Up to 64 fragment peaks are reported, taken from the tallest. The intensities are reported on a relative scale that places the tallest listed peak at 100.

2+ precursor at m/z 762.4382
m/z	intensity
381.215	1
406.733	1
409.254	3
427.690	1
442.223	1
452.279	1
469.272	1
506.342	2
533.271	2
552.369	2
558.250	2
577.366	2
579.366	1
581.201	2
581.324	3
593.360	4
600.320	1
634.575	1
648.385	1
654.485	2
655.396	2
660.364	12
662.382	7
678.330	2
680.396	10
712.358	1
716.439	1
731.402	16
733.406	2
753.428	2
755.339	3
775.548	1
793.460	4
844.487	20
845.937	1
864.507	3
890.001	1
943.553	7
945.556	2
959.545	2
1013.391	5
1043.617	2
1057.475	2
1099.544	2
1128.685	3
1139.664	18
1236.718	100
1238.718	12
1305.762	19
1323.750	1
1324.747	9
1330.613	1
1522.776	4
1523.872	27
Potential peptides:
- LSSPPVVLAPSSTLR (prob. 99%)
Mods: none
Elemental formula: C68H118N18O21
Monoisotopic mass: 1522.8719 Da
Explained intensity: 73%
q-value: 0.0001
Protein match: HTH APSES-type domain-containing protein (PDIGIT_LOCUS1897, A0A9W4U726)
Order not fixed by the main ion series: L1-S2, P5-V6, P10-R15
Peaks accounted for: y(6) 660.364 | y(7) +A 731.402 | y(8) +L 844.487 | y(9) +V 943.553 | y(11) +PV 1139.664 | y(12) +P 1236.718 | y(13) +S 1323.750 | y(13)^2 662.382 | b(6) 581.324 | b(7) +V 680.396 | b(9) +LA 864.507 | y(13)-H2O 1305.762 | prec-H2O^2 753.428 | prec 1523.872 | internal PPVVLA 577.366

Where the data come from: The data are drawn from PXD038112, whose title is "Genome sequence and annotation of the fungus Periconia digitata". The sample was obtained from Periconia digitata. Conditions of this sample: strain: Y3 (CNCM I-4278); material: mycelium. The digesting enzyme was trypsin. The data come from timsTOF Pro.